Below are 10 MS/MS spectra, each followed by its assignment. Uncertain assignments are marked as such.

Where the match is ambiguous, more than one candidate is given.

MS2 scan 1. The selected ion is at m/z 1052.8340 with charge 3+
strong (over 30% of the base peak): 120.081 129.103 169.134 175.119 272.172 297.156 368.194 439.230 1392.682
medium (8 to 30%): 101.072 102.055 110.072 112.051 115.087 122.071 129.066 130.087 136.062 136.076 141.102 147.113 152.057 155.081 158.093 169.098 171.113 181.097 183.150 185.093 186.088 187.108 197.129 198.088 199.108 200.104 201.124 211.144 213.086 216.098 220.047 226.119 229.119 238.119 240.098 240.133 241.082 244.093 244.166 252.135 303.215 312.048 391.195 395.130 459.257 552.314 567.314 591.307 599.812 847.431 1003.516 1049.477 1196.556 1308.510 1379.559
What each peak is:
  175.12 y1+ +R
  391.20 y3+ +SE
  591.31 y5+ +SL
  847.43 y7+ +QQ
  1049.48 y9+ +SD
  1196.56 y10+ +F
  1392.68 y12+ +PV
  395.13 b3+ +S(ph)VQ
  158.09 y1-NH3+
  169.10 b2-H3PO4+
  297.16 b3-H3PO4+
  368.19 b4-H3PO4+
  439.23 b5-H3PO4+
  552.31 b6-H3PO4+
  101.07 Q immonium
  102.06 E immonium
  120.08 F immonium
Sequence: S(ph)VQAALNGN(deam)GTSANTAILPVFSDQQSLSER
ID confidence: 40%
Other possibilities: S(ph)VQAALN(deam)GNGTSANTAILPVFSDQQSLSER - 35%; S(ph)VQAALNGNGTSAN(deam)TAILPVFSDQQSLSER - 10%; other - 15%
Protein match: 60S ribosomal protein L19 (NCU04614, Q1K6A8)

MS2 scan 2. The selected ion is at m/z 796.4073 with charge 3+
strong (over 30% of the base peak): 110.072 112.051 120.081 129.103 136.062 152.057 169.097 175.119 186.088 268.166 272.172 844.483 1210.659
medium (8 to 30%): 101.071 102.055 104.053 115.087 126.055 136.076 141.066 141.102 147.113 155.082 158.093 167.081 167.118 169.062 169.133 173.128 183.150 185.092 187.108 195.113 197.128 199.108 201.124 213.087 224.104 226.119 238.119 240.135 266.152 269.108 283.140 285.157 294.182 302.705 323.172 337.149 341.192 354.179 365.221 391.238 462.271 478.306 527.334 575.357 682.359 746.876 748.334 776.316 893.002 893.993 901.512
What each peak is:
  175.12 y1+ +R
  272.17 y2+ +P
  746.88 y14++
  186.09 b2+ +AN
  285.16 b3+ +V
  341.19 y3-H3PO4+
  1210.66 y12-H3PO4+
  844.48 y17-H3PO4++
  893.00 y18-H3PO4++
  169.06 b2-NH3+
  354.18 b4-H2O+
  158.09 a2+
  268.17 internal-PVA
  294.18 internal-PPV
  365.22 internal-PPVA
  462.27 internal-PPPVA
  478.31 internal-PPVAL
  575.36 internal-PPPVAL
  101.07 Q immonium
  104.05 M immonium
Sequence: ANVSMPPPVALPQASSSLAKS(ph)PR via the M+2 peak
ID confidence: 80%
Other possibilities: other - 20%

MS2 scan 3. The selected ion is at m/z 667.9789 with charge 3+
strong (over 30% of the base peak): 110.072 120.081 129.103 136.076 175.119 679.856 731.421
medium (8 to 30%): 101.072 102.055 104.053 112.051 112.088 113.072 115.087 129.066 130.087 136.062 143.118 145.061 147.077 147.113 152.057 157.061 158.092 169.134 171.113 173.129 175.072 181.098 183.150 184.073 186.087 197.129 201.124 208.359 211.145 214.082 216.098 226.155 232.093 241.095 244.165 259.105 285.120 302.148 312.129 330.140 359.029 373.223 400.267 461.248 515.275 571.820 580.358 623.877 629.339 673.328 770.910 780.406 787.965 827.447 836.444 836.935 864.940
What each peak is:
  175.12 y1+ +R
  461.25 y4+ +GTQ
  673.33 y6+ +PD
  515.28 y9++ +ISR
  571.82 y10++ +I
  629.34 y11++ +D
  679.86 y12++ +T
  175.07 b2+ +SS
  232.09 b3+ +G
  158.09 y1-NH3+
  770.91 y14-H3PO4++
  864.94 y16-H3PO4++
  157.06 b2-H2O+
  214.08 b3-H2O+
  147.08 a2+
  101.07 Q immonium
  104.05 M immonium
  112.09 R-NH3 immonium
Sequence: SSGMS(ph)LTDIISRPDGTQR via the M+1 peak
ID confidence: 98%
Other possibilities: none
Chemical formula: C77H134N25O33PS; Intensity explained: 32%; Backbone bonds with an ion: 9 of 17; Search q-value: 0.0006; Protein match: DNA-binding protein cre-1 (cre-1, O59958)

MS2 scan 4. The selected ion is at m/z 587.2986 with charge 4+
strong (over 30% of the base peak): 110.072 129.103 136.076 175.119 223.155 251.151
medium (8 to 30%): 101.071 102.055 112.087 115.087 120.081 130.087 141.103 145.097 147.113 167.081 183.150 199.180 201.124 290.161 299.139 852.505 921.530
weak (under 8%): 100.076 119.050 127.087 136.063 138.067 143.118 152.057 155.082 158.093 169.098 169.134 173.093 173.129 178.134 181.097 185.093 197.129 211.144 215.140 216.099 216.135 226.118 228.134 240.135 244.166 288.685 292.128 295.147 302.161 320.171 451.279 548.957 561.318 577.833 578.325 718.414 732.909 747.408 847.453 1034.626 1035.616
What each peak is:
  147.11 y1+ +K
  718.41 y6+
  847.45 y7+ +E
  129.10 y1-H2O+
  130.09 y1-NH3+
  732.91 y13-H3PO4++
  299.14 a2+
  101.07 Q immonium
  102.06 E immonium
  136.08 Y immonium
Sequence: YYQSLKPLLS(ph)PQELENSKK via the M+1 peak
ID confidence: 40%
Other possibilities: other - 60%

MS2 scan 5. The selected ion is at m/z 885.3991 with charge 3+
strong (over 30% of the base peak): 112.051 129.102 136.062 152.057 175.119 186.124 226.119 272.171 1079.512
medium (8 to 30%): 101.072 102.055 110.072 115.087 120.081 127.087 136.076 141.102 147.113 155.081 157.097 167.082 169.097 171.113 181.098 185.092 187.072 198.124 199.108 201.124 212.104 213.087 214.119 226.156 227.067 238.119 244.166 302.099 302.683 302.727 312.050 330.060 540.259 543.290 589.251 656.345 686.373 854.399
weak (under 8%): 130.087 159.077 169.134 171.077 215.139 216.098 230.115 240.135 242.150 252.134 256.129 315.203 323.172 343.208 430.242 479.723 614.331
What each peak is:
  175.12 y1+ +R
  272.17 y2+ +P
  343.21 y3+ +A
  430.24 y4+ +S
  656.35 y6+ +PE
  589.25 y10++
  169.10 b2+ +AP
  854.40 y8-H3PO4+
  1079.51 y10-H3PO4+
  540.26 y10-H3PO4++
  252.13 b3-H2O+
  141.10 a2+
  242.15 a3+
  101.07 Q immonium
  102.06 E immonium
Sequence: APTITIDTTAVS(ph)PQPQES(ph)PESAPR via the M+1 peak
ID confidence: 60%
Other possibilities: APTIT(ph)IDTTAVSPQPQES(ph)PESAPR via the M+1 peak - 10%; APT(ph)ITIDTTAVSPQPQES(ph)PESAPR via the M+1 peak - 10%; other - 20%
Same sequence; the site is what is uncertain.

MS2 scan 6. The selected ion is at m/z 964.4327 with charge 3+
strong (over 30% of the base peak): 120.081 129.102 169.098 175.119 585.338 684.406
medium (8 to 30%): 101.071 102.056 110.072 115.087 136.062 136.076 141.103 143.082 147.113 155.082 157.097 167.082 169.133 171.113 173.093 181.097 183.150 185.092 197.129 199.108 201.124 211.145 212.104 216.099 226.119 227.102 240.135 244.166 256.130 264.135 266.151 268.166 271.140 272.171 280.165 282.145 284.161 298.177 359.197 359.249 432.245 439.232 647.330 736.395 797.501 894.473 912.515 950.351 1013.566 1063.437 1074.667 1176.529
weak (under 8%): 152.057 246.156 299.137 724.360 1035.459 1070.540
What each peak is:
  175.12 y1+ +R
  246.16 y2+ +A
  585.34 y5+ +PEL
  684.41 y6+ +V
  912.52 y8+ +DI
  1013.57 y9+ +T
  950.35 b8+
  1063.44 b9+ +I
  1176.53 b10+ +L
  216.10 internal-SGA
  102.06 E immonium
Sequence: DMDREESSILSGATS(ph)SMTDIVPELAR via the M+1 peak
ID confidence: 30%
Other possibilities: DMDREESSILSGATSS(ph)MTDIVPELAR via the M+1 peak - 25%; DMDREESSILSGAT(ph)SSMTDIVPELAR via the M+1 peak - 20%; DMDREESSILS(ph)GATSSMTDIVPELAR via the M+1 peak - 15%
Same sequence; the site is what is uncertain.
Protein match: 5-Methylcytosine G/T mismatch-specific DNA glycosylase (NCU01984, Q7SE76)

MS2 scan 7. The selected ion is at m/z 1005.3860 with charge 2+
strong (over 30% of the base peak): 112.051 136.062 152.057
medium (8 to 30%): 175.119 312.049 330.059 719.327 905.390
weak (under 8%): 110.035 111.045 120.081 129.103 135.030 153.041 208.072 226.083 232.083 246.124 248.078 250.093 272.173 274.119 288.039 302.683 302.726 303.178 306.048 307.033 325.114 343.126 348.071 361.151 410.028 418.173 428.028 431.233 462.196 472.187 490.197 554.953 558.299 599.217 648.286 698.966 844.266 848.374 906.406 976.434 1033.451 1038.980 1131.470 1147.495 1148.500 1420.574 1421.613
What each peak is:
  175.12 y1+ +R
  303.18 y2+ +Q
  431.23 y3+ +Q
  648.29 y5+ +GC(cam)
  719.33 y6+ +A
  848.37 y7+ +E
  905.39 y8+ +G
  976.43 y9+ +A
  1033.45 y10+ +G
  1147.50 y11+ +N
  1420.57 y14+ +GSE
  343.13 b4-H3PO4+
  490.20 b5-H3PO4+
  120.08 F immonium
  1148.50 y11+ isotope
Sequence: T(ph)DSGFGSENGAGEAGC(cam)QQR via the M+2 peak
ID confidence: 40%
Other possibilities: TDS(ph)GFGSENGAGEAGC(cam)QQR via the M+2 peak - 35%; TDSGFGS(ph)ENGAGEAGC(cam)QQR via the M+2 peak - 10%
Same sequence; the site is what is uncertain.
Protein match: Heavy metal tolerance protein (NCU00010, Q7RY95)

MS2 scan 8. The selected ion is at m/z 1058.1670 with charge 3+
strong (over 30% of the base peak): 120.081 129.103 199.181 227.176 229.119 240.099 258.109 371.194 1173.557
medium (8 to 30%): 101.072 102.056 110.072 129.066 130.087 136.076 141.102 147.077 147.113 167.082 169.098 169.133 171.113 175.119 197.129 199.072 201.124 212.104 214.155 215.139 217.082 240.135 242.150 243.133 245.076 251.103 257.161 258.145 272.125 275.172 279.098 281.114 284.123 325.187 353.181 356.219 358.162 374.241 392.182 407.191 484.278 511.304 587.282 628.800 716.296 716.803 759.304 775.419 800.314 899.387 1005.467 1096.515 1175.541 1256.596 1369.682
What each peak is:
  147.11 y1+ +K
  275.17 y2+ +Q
  374.24 y3+ +V
  511.30 y4+ +H
  775.42 y6+ +TY
  1005.47 y8+ +DD
  1173.56 y10+ +PA
  587.28 y10++
  227.18 b2+ +IL
  356.22 b3+ +E
  484.28 b4+ +Q
  129.10 y1-H2O+
  130.09 y1-NH3+
  257.16 y2-H2O+
  258.15 y2-NH3+
  1256.60 y11-H3PO4+
  628.80 y11-H3PO4++
  1369.68 y12-H3PO4+
  199.18 a2+
  272.13 internal-GVD
  284.12 internal-PAD
  353.18 internal-LEQ-H2O
  358.16 internal-IDE
  371.19 internal-LEQ
  392.18 internal-DYI
  101.07 Q immonium
  102.06 E immonium
  110.07 H immonium
  136.08 Y immonium
Sequence: ILEQLGVDYIDESEVLT(ph)PADDTYHVQK via the M+2 peak
ID confidence: 90%
Other possibilities: none
Chemical formula: C137H213N32O52P; Intensity explained: 54%; Backbone bonds with an ion: 10 of 26; Protein match: Probable pyridoxal 5'-phosphate synthase subunit pdx-1 (pdx-1, Q9C1K6)

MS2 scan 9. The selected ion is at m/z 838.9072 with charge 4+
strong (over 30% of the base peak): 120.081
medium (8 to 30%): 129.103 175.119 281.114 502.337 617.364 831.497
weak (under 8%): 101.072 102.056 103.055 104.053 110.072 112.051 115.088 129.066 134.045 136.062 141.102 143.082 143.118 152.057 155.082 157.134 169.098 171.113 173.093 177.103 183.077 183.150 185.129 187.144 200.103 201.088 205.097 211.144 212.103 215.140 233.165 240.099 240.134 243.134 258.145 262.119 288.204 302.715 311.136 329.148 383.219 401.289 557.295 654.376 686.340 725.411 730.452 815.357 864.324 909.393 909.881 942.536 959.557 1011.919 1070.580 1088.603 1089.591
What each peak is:
  175.12 y1+ +R
  288.20 y2+ +I
  401.29 y3+ +L
  502.34 y4+ +T
  617.36 y5+ +D
  730.45 y6+ +L
  831.50 y7+ +T
  959.56 y8+ +Q
  1088.60 y9+ +E
  201.09 b2+ +EA
  329.15 b3+ +Q
  942.54 y8-NH3+
  1070.58 y9-H2O+
  183.08 b2-H2O+
  311.14 b3-H2O+
  102.06 a1+
  173.09 a2+
  101.07 Q immonium
Sequence: EAQASKENS(ph)PNAEDKTDIAALEQTLDTLIR via the M+1 peak
ID confidence: 60%
Other possibilities: EAQASKENSPNAEDKT(ph)DIAALEQTLDTLIR via the M+1 peak - 10%; EAQAS(ph)KENSPNAEDKTDIAALEQTLDTLIR via the M+1 peak - 10%; other - 20%
Same sequence; the site is what is uncertain.
Protein match: SGF29 C-terminal domain-containing protein (NCU07174, Q1K5W3)

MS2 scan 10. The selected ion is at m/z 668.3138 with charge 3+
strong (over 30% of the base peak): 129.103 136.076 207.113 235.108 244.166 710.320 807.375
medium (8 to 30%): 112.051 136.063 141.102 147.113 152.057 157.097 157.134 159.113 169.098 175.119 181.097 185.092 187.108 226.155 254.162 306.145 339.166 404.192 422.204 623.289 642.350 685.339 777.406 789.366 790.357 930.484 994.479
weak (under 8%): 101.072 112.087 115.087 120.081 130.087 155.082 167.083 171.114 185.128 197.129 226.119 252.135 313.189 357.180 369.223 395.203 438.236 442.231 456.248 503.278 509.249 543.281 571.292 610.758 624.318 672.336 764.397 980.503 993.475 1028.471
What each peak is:
  175.12 y1+ +R
  395.20 y3+ +YG
  509.25 y4+ +N
  623.29 y5+ +N
  710.32 y6+ +S
  807.38 y7+ +P
  404.19 y7++
  993.48 y9+ +SV
  187.11 b2+ +VS
  789.37 y7-H2O+
  169.10 b2-H2O+
  357.18 b4-H2O+
  642.35 b7-H3PO4+
  159.11 a2+
  456.25 internal-PTASV
  112.09 R-NH3 immonium
  136.08 Y immonium
  994.48 y9+ isotope
Sequence: VSSTALT(ph)PTASVPSNNYGR via the M+1 peak
ID confidence: 70%
Other possibilities: VSSTALTPT(ph)ASVPSNNYGR via the M+1 peak - 10%; VSS(ph)TALTPTASVPSNNYGR via the M+1 peak - 10%; VSST(ph)ALTPTASVPSNNYGR via the M+1 peak - 5%
Same sequence; the site is what is uncertain.
Protein match: Eisosome protein 1 (NCU03647, Q7RVV5)

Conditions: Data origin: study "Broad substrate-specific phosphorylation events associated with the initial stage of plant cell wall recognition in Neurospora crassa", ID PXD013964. Sample species: Neurospora crassa. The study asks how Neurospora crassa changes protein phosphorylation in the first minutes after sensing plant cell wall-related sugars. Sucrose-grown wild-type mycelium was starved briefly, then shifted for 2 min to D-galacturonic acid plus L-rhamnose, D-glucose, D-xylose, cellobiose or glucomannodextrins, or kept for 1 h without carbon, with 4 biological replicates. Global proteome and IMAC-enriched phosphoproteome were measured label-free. The digesting enzyme was trypsin. Mass spectrometer used: Q Exactive.